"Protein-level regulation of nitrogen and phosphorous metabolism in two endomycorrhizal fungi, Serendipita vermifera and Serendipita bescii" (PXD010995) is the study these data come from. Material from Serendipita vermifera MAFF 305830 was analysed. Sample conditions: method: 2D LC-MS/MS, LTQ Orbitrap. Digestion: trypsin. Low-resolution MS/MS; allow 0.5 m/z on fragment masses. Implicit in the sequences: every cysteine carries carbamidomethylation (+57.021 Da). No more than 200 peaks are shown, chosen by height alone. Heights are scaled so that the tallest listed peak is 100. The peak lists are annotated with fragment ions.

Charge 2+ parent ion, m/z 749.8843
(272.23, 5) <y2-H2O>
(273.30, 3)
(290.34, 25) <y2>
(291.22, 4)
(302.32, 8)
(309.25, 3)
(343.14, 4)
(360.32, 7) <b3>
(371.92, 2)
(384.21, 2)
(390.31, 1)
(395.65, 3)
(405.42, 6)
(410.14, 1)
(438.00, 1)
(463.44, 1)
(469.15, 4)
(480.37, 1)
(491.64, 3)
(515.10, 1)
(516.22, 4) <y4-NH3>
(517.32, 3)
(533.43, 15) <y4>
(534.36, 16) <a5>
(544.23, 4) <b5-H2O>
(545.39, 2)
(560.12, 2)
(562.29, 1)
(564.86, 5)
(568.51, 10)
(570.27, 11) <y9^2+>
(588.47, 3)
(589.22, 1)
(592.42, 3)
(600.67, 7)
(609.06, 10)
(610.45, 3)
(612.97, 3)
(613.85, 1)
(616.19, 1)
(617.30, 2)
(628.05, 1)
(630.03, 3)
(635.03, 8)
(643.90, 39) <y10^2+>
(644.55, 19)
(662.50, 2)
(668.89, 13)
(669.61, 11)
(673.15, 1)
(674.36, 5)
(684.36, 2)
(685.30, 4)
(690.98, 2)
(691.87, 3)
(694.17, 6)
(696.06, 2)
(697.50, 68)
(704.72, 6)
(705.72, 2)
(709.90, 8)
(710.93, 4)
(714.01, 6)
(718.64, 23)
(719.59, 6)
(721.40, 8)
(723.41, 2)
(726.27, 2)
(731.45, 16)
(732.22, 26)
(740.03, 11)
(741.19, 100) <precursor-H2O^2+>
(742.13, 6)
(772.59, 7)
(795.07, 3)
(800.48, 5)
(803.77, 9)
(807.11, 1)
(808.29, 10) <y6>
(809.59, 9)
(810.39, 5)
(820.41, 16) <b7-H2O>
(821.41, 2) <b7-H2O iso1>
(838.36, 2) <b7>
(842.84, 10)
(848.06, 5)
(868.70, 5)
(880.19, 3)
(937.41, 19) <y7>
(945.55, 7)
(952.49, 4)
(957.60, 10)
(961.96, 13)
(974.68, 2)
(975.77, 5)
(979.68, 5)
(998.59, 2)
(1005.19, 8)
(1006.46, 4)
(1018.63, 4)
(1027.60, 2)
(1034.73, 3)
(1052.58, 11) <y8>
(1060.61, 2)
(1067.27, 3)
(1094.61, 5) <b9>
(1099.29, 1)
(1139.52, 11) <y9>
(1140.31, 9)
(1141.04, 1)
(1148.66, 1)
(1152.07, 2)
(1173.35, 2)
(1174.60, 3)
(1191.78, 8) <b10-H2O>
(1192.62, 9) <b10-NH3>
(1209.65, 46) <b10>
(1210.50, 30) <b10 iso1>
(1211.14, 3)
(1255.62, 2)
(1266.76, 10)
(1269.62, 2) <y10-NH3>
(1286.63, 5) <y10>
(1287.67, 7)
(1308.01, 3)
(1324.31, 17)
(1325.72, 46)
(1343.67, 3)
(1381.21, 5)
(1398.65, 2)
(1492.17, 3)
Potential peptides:
1. LVFSDEFKKDDR	0.99
Modifications: none
Formula: C67H103N17O22
Explained intensity: 39%
Bond coverage: 9 of 11
From protein: Glycoside hydrolase family 16 protein (M408DRAFT_75317, A0A0C2WEJ9)
Residues: 178-189
Measured neutral mass: 1497.754 Da
Order taken from the database: L1-V2, D11-R12